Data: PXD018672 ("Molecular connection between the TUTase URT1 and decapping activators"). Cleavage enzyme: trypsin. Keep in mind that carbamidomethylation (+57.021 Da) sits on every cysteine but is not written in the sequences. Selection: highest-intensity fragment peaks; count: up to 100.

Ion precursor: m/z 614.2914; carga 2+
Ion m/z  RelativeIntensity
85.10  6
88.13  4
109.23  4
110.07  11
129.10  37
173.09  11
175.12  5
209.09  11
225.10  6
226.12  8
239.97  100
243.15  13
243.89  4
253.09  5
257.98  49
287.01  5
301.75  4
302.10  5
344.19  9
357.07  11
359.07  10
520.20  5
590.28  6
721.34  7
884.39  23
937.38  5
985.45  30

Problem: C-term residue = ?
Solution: R (arginine).

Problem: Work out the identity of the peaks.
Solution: 175.12 (y1+) | 590.28 (y5+) | 721.34 (y6+) | 884.39 (y7+) | 985.45 (y8+) | 243.15 (b2+) | 344.19 (b3+) | 226.12 (b2-NH3+)

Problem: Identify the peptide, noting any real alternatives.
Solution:
1. NKTYMSEAQR [99%]

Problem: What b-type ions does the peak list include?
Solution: b2 and b3.